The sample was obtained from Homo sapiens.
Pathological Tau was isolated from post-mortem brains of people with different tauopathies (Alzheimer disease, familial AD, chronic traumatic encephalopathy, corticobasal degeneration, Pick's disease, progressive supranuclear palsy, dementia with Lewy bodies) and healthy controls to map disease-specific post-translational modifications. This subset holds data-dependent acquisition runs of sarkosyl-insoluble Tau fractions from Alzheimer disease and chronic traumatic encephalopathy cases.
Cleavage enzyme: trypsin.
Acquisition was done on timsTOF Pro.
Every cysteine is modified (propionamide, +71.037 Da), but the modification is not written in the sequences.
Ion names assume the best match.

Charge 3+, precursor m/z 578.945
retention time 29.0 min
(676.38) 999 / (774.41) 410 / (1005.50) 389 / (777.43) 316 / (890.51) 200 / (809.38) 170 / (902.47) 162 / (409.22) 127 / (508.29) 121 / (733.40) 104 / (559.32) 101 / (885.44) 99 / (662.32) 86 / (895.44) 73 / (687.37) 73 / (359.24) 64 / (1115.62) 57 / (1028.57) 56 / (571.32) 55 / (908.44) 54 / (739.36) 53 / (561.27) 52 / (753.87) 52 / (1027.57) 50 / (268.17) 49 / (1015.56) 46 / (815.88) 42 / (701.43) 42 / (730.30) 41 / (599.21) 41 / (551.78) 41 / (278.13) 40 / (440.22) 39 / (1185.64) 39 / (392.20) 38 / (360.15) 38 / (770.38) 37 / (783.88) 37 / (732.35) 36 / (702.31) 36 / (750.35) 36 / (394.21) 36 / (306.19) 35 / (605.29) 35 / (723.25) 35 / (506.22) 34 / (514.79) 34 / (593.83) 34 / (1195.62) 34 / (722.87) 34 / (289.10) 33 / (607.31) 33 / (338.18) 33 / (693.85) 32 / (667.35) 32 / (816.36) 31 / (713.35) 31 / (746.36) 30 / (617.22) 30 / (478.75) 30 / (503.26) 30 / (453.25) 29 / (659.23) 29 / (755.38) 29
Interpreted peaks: 409.22 (y3 +YAR), 508.29 (y4 +V), 676.38 (y6 +PA), 777.43 (y7 +T), 890.51 (y8 +L), 1027.57 (y9 +H), 1185.64 (y11 +AS), 753.87 (y13²⁺ +CM[Oxidation]), 392.20 (y3-NH3), 338.18 (internal SHL), 1028.57 (y9 iso1)
Suggested sequence: NNCM[Oxidation]ASHLTPAVYAR, secure
Elemental formula: C72H115N23O23S2
Intensity explained: 38%
Organism: Homo sapiens
Neutral mass: 1733.813 Da
Termini: one end was not made by the enzyme